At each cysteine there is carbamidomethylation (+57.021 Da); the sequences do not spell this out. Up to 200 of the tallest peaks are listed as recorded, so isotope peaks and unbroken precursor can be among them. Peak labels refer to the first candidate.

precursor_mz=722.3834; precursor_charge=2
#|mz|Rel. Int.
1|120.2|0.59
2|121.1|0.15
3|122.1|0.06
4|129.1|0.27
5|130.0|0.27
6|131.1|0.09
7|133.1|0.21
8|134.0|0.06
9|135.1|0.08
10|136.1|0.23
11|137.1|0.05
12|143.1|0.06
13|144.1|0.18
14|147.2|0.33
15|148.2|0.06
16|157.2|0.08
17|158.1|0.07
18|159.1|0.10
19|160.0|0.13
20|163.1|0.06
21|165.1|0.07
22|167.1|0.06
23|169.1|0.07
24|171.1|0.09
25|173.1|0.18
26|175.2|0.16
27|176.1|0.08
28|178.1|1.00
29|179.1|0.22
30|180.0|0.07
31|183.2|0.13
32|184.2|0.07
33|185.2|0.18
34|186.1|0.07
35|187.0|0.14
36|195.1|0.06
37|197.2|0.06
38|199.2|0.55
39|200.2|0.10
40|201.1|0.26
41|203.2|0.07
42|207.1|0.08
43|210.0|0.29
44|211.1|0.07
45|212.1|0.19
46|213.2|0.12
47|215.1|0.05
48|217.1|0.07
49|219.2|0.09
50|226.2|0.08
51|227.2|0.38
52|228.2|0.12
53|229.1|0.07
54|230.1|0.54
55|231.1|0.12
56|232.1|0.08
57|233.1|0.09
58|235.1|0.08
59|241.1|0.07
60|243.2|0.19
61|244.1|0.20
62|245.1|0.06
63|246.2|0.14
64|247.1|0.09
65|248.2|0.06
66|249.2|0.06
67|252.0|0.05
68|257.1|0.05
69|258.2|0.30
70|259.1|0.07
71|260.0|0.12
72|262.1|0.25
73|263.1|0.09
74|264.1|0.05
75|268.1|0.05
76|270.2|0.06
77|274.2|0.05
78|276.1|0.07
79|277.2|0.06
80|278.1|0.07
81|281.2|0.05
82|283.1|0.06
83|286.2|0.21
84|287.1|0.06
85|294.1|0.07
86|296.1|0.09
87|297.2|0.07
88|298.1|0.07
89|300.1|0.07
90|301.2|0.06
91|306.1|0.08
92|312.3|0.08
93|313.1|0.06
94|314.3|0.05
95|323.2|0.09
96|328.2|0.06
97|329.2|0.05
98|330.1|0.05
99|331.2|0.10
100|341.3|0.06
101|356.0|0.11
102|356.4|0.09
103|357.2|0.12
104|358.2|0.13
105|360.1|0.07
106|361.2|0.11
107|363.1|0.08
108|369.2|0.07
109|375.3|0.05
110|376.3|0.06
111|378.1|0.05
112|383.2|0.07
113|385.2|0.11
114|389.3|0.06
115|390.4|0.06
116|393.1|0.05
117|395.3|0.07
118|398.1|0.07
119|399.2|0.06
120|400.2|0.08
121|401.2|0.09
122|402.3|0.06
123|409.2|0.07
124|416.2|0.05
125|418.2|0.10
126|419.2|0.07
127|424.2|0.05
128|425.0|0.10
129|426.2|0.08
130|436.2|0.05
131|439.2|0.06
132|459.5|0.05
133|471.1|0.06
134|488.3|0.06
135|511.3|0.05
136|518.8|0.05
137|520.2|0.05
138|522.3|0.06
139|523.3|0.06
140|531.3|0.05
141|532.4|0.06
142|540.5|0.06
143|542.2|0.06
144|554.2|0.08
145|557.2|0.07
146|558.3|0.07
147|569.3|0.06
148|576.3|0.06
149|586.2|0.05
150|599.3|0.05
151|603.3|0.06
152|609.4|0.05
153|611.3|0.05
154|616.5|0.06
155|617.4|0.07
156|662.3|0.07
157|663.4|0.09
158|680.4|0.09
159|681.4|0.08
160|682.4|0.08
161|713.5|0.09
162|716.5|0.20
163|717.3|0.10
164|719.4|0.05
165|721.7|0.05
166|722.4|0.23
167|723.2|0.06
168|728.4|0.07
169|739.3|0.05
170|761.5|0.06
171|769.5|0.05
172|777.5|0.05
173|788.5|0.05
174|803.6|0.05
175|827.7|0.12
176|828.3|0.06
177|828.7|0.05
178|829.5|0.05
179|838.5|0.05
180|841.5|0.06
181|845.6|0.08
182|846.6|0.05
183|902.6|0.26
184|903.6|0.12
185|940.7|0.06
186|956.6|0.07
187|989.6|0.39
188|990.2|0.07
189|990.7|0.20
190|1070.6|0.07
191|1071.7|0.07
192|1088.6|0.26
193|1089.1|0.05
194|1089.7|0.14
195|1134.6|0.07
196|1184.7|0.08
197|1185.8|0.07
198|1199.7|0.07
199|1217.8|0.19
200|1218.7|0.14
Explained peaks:
ion	m/z
y1	175.2
y2	361.2
y3	418.2
y4	532.4
y5	603.3
y6	716.5
y7	845.6
y8	902.6
y9	989.6
y10	1088.6
y11	1217.8
b2	227.2
b3	356.4
b7	728.4
b8	841.5
y1-H2O	157.2
y10-H2O	1070.6
y11-H2O	1199.7
a2	199.2
precursor-H2O++	713.5
imm W	159.1
y6 13C	717.3
y7 13C	846.6
y8 13C	903.6
y11 13C	1218.7
Possible sequences:
1. LLEVSGELANGWR 99%
Formula: C64H102N18O20
Theoretical neutral mass: 1442.7518 Da
Explained intensity: 18%
Bond coverage: 11 of 12
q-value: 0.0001
Observed mass: 1442.752 Da

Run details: Digest: trypsin. Precursor fragmentation: HCD. Fragment tolerance: 0.5 m/z.